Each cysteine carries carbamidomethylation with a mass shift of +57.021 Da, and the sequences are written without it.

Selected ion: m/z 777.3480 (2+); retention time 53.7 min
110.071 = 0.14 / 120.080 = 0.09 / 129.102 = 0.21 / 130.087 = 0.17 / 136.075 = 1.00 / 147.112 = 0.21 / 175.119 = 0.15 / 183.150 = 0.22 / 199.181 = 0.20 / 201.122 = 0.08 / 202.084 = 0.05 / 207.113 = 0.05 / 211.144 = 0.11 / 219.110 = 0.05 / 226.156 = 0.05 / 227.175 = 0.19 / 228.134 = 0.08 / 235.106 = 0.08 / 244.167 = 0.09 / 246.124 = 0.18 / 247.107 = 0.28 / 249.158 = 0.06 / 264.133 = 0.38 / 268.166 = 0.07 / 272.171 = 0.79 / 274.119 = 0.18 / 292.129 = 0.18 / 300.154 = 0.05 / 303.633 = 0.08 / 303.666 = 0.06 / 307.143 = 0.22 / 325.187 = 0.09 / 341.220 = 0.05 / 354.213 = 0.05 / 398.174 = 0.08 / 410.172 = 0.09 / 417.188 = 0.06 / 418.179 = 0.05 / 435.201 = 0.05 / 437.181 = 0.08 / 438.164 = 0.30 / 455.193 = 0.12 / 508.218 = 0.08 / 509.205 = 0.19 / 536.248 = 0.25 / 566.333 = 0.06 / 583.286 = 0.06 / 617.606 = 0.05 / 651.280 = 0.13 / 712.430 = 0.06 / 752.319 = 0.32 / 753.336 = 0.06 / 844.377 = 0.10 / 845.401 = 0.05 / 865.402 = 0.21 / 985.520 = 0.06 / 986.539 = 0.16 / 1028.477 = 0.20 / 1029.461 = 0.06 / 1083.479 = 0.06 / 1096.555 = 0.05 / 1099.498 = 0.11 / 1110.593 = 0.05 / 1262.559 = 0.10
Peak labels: 147.112 is y1 +K; 307.143 is y2 +C; 435.201 is y3 +Q; 536.248 is y4 +T; 651.280 is y5 +D; 752.319 is y6 +T; 865.402 is y7 +L; 1028.477 is y8 +Y; 1099.498 is y9 +A; 1262.559 is y10 +Y; 292.129 is b2 +QY; 455.193 is b3 +Y; 129.102 is y1-18; 130.087 is y1-17; 417.188 is y3-18; 418.179 is y3-17; 274.119 is b2-18; 437.181 is b3-18; 438.164 is b3-17; 508.218 is b4-18; 509.205 is b4-17; 264.133 is a2; 207.113 is int YA-28; 235.106 is int YA; 136.075 is imm. Y
Possible identities:
1. QYYAYLTDTQCK, probability 99%
Modifications: only the fixed ones; Elemental formula: C69H100N16O23S; Calculated monoisotopic mass: 1552.6868 Da; Precursor mass error: -3.4 ppm; Matched intensity: 53%; Bonds covered: 10 of 11; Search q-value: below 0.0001; From protein: Phosphatidylserine synthase 1 (PTDSS1, P48651); Protein positions: 337-348; Observed mass: 1552.681 Da; Stretches of unproven order: Q1-Y2

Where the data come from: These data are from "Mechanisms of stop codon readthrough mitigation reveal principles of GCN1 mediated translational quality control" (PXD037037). Species listed for the study: Caenorhabditis elegans and Homo sapiens. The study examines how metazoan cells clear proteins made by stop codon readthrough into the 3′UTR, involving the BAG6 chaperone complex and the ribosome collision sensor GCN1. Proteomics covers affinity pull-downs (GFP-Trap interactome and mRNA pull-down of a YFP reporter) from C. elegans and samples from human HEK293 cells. The proteins had been digested by trypsin. Mass spectrometer Q Exactive HF, fragmentation HCD.